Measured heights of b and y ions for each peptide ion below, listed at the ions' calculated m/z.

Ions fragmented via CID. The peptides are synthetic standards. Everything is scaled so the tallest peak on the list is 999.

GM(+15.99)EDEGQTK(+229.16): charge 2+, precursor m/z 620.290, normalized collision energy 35
205.0641	60	b2+
334.1067	90	b3+
376.2757	599	y1+
449.1337	140	b4+
477.3234	999	y2+
518.2614	190	y7++
578.1763	240	b5+
591.7791	40	y8++
605.3820	190	y3+
635.1978	40	b6+
662.4034	779	y4+
763.2563	240	b7+
791.4460	280	y5+
864.3040	190	b8+
906.4730	210	y6+
1035.5156	150	y7+

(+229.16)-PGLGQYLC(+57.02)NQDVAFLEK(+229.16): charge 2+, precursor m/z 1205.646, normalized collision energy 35
376.2757	375	y1+
384.2444	62	b2+
497.3285	312	b3+
505.3183	343	y2+
554.3500	187	b4+
618.4024	406	y3+
646.8560	62	y9++
682.4086	312	b5+
726.8713	31	y10++
765.4708	500	y4+
836.5079	593	y5+
845.4719	562	b6+
864.9451	62	y12++
935.5764	999	y6+
957.4850	125	y14++
958.5559	375	b7+
1014.0271	94	y15++
1050.6033	312	y7+
1118.5865	343	b8+
1178.6619	250	y8+
1232.6295	156	b9+
1292.7048	219	y9+
1360.6881	156	b10+
1452.7355	219	y10+
1475.7151	749	b11+
1565.8195	187	y11+
1574.7834	187	b12+
1645.8206	156	b13+
1728.8828	94	y12+
1792.8889	62	b14+
1905.9730	31	b15+
1913.9629	219	y14+

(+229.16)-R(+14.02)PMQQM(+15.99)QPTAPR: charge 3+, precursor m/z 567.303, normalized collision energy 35
175.1190	74	y1+
200.6471	37	b1++
249.1735	37	b2++
271.1583	111	y5++
272.1717	130	y2+
314.6938	37	b3++
343.2088	111	y3+
378.7230	111	b4++
400.2870	74	b1+
408.7053	55	y7++
442.7523	259	b5++
444.2565	240	y4+
497.3397	92	b2+
516.2700	278	b6++
541.3093	999	y5+
580.2993	222	b7++
602.2841	37	y10++
628.3802	92	b3+
650.8105	55	y11++
669.3679	278	y6+
679.3495	167	b9++
714.8681	315	b10++
756.4388	167	b4+
763.3945	74	b11++
816.4033	92	y7+
884.4974	37	b5+
944.4619	74	y8+

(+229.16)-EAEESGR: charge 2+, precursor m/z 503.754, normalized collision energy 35
175.1190	130	y1+
232.1404	20	y2+
289.1324	10	y5++
319.1725	689	y3+
359.2128	180	b1+
430.2499	170	b2+
448.2150	420	y4+
559.2925	629	b3+
577.2576	50	y5+
648.2947	290	y6+
688.3351	999	b4+
775.3671	210	b5+
832.3886	310	b6+

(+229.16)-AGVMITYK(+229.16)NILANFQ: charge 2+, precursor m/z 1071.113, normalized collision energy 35
358.2288	40	b2+
457.2972	90	b3+
588.3377	130	b4+
592.3090	10	y5+
661.8990	70	b8++
670.3822	10	y9++
701.4218	110	b5+
705.3930	30	y6+
718.9204	210	b9++
775.4625	340	b10++
802.4694	80	b6+
832.0045	759	b11++
867.5231	569	b12++
924.5445	999	b13++
965.5328	40	b7+
998.0787	689	b14++
1176.6938	70	y8+
1322.7906	90	b8+
1339.7572	60	y9+
1436.8336	50	b9+
1440.8048	100	y10+
1549.9176	80	b10+
1553.8889	40	y11+
1663.0017	50	b11+
1684.9293	50	y12+
1734.0388	30	b12+
1841.0193	30	y14+

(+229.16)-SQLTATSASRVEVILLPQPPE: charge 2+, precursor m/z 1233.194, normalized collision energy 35
342.1660	20	y3+
445.2608	20	b2+
558.3448	20	b3+
567.2773	160	y5+
659.3926	20	b4+
680.3614	90	y6+
730.4297	80	b5+
780.4332	40	b13++
793.4454	30	y7+
817.9592	10	y15++
831.4774	30	b6+
836.9752	120	b14++
893.5172	260	b15++
906.5295	40	y8+
918.5094	30	b7+
950.0593	420	b16++
954.5255	10	y18++
989.5465	30	b8+
998.5856	50	b17++
1005.5979	40	y9+
1011.0675	20	y19++
1062.6150	390	b18++
1075.0968	20	y20++
1076.5785	60	b9+
1111.1414	50	b19++
1134.6405	30	y10+
1159.6677	60	b20++
1331.7480	30	b11+
1389.8101	20	y12+
1460.7906	60	b12+
1476.8420	40	y13+
1547.8792	20	y14+
1559.8590	110	b13+
1634.9113	40	y15+
1672.9431	220	b14+
1735.9589	60	y16+
1786.0272	260	b15+
1806.9960	30	y17+
1899.1112	999	b16+
1908.0437	30	y18+

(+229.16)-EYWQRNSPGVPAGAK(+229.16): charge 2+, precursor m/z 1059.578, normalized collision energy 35
359.2128	40	b1+
376.2757	100	y1+
447.3128	40	y2+
504.3343	140	y3+
522.2761	60	b2+
575.3714	50	y4+
641.8751	10	y11++
672.4242	999	y5+
674.3358	50	b9++
705.9044	10	y12++
708.3555	50	b3+
723.8700	50	b10++
771.4926	60	y6+
772.3964	40	b11++
798.9440	40	y13++
807.9149	20	b12++
828.5141	50	y7+
836.4140	110	b4+
871.9442	70	b14++
880.4757	519	y14++
925.5668	370	y8+
992.5151	90	b5+
1012.5989	90	y9+
1106.5581	80	b6+
1126.6418	70	y10+
1193.5901	170	b7+
1282.7429	50	y11+
1290.6428	20	b8+
1347.6643	80	b9+
1410.8015	30	y12+
1446.7328	569	b10+
1596.8807	50	y13+
1614.8226	60	b12+
1671.8441	30	b13+
1742.8812	80	b14+
1759.9441	50	y14+

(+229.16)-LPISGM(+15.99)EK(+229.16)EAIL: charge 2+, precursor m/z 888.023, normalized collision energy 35
316.2231	14	y3+
343.2543	333	b1+
440.3070	14	b2+
553.3911	72	b3+
640.4232	58	b4+
665.8939	43	b8++
668.3732	14	y10++
697.4446	14	b5+
716.8996	232	y11++
730.4152	217	b9++
765.9337	391	b10++
802.5236	101	y5+
822.4758	999	b11++
844.4800	14	b6+
931.5662	29	y6+
973.5226	58	b7+
1135.6230	43	y8+
1222.6550	58	y9+
1432.7919	434	y11+

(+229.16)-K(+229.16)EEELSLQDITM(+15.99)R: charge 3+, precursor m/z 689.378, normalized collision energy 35
358.7390	71	b2++
423.2020	71	y3+
487.7816	143	b4++
536.2861	143	y4+
544.3236	143	b5++
587.4281	143	b1+
644.3817	143	b7++
708.4109	143	b8++
765.9244	999	b9++
822.4664	71	b10++

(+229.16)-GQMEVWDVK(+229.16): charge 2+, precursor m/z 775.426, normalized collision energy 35
287.1917	30	b1+
376.2757	200	y1+
415.2502	80	b2+
475.3441	999	y2+
546.2907	70	b3+
590.3711	120	y3+
675.3333	440	b4+
875.5188	150	y5+
960.4811	80	b6+
1004.5614	80	y6+
1075.5081	949	b7+
1135.6019	80	y7+
1174.5764	130	b8+
1263.6605	20	y8+

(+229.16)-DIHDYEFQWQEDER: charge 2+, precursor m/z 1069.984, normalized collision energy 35
304.1616	60	y2+
345.1971	230	b1+
419.1885	40	y3+
458.2812	150	b2+
548.2311	20	y4+
575.2744	20	b7++
595.3401	140	b3+
639.3036	40	b8++
676.2897	80	y5+
710.3671	999	b4+
732.3433	20	b9++
796.3726	30	b10++
841.3475	100	y12++
862.3690	250	y6+
873.4304	130	b5+
897.8895	50	y13++
918.4073	20	b12++
982.9286	40	b13++
990.4276	100	y7+
1002.4730	350	b6+
1137.4960	320	y8+
1149.5414	150	b7+
1266.5386	120	y9+
1277.6000	210	b8+
1429.6019	989	y10+
1463.6793	80	b9+
1544.6288	260	y11+
1591.7379	60	b10+
1681.6877	230	y12+
1720.7805	60	b11+
1794.7719	120	y13+
1835.8074	370	b12+
1964.8500	60	b13+